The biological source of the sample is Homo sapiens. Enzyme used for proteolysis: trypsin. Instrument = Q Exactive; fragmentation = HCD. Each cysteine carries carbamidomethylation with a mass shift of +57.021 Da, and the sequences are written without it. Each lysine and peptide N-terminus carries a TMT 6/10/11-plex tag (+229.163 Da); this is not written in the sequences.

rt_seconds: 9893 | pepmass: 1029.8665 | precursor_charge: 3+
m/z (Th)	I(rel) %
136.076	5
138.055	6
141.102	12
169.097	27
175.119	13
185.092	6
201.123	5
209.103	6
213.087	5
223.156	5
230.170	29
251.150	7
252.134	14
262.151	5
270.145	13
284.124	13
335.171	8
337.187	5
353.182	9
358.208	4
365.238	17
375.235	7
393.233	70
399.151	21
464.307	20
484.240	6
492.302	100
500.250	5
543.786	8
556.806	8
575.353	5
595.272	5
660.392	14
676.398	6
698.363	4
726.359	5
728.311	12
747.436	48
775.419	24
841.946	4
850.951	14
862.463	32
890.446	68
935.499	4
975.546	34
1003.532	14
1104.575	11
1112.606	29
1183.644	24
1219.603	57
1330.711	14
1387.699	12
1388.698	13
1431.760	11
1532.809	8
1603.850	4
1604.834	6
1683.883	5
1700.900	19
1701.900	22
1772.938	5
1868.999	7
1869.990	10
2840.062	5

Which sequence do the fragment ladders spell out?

Precursor m/z = 1029.8665, charge = 3+, neutral mass = 3086.578 Da.

The y ladder begins at 19.018 (water plus a proton) and is read from the C-terminus:
y1 175.119: +156.101 = R
y2 262.151: +87.032 = S
y3 375.235: +113.084 = L/I
y5 575.353: +200.118 = possibly L/I + S, or T + V (order not shown)
y6 676.398: +101.045 = T
y7 747.436: +71.038 = A
y8 862.463: +115.027 = D
y9 975.546: +113.083 = L/I
y10 1112.606: +137.060 = H
y11 1183.644: +71.038 = A
y12 1330.711: +147.067 = F
y13 1431.760: +101.049 = T
y14 1532.809: +101.049 = T
y15 1603.850: +71.041 = A
y16 1700.900: +97.050 = P
y18 1868.999: +168.099 = possibly A + P (order not shown)
From the last y ion to the whole peptide (MH+): 1218.59 = a gap, left open

b series | from N-terminus | start H+ (1.007):
b1 393.233: +392.226 = Y with the terminal +229.16
b2 492.302: +99.069 = V
b4 660.392: +168.090 = possibly A + P (order not shown)
b5 775.419: +115.027 = D
b6 890.446: +115.027 = D
b7 1003.532: +113.086 = L/I
b8 1104.575: +101.043 = T
b9 1219.603: +115.028 = D
b11 1387.699: +168.096 = possibly A + P (order not shown)

Putting the steps together: YV{168.090}DDLTD{168.096}PATTFAHLDAT{200.118}LSR. This is not a full sequence. Read L as L or I.

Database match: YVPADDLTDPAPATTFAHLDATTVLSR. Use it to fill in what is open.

Gap 168.090 -> PA (168.090)
Gap 168.096 -> PA (168.090)
Gap 200.118 -> TV (200.116)
Its calculated mass is 3086.576 Da, and the precursor gives 3086.578.

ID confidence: 0.99
Ion assignments: b2+ 492.302 | b1+ 393.233 | b6+ 890.446 | b9+ 1219.603 | y7+ 747.436 | y9+ 975.546 | y8+ 862.463 | intact tag 230.170 | y10+ 1112.606 | int. PA 169.097 | y11+ 1183.644 | b5+ 775.419 | y16+ isotope 1701.900 | int. PADD 399.151 | a2+ 464.307 | y16+ 1700.900 | a1+ 365.238 | b4+ 660.392 | y16++ 850.951 | int. PAT-H2O 252.134 | y12+ 1330.711 | b7+ 1003.532 | b11+ isotope 1388.698 | int. PAD 284.124 | int. PAT 270.145 | y1+ 175.119 | int. PA-CO 141.102 | b11+ 1387.699 | y13+ 1431.760 | b8+ 1104.575 | y18+ isotope 1869.990 | y14+ 1532.809 | y10++ 556.806 | int. HL 251.150 | y18+ 1868.999 | y3+ 375.235 | y6+ 676.398 | int. AH 209.103 | int. DP-CO 185.092 | y5+ 575.353 | int. HL-CO 223.156 | imm. Y 136.076 | y16-NH3+ 1683.883 | int. DP 213.087 | int. PAPA 337.187 | int. TV 201.123 | y2+ 262.151 | y3-NH3+ 358.208 | y15+ 1603.850 | y16-H2O++ 841.946